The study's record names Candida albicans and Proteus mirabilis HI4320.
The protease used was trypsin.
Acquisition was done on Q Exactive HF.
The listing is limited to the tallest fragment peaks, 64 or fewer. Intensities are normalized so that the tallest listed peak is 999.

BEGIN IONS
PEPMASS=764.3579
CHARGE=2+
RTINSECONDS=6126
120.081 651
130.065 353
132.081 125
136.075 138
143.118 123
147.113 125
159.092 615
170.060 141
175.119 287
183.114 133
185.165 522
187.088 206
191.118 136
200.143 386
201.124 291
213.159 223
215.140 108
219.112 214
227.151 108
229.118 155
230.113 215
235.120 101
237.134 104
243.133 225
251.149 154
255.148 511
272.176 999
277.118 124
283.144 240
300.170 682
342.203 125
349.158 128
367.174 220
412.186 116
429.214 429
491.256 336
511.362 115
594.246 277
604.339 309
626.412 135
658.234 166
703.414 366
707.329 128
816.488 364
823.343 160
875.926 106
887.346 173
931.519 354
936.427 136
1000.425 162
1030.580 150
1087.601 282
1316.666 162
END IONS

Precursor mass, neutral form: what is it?
The neutral mass is 1526.701 Da, from (m/z − 1.00728) × 2.

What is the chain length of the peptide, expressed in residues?
13 residues in total.

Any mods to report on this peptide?
Yes. To report: carbamidomethylation on C7 and oxidation on M9.

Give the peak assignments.
159.092 = immonium W; 230.113 = y2; 272.176 = a2; 300.170 = b2; 342.203 = int LEV; 349.158 = y3-H2O; 367.174 = y3; 429.214 = b3; 823.343 = y8-CH4SO; 887.346 = y8; 936.427 = y9-CH4SO; 1000.425 = y9

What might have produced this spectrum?
WLEVLGC[Carbamidomethyl]GM[Oxidation]VHPN, high, 99%

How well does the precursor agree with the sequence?
Theoretical m/z 764.3578; mass error +0.2 ppm.

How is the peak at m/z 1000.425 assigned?
m/z 1000.425 is y9: the last 9 residues (LGCGMVHPN), charge 1+.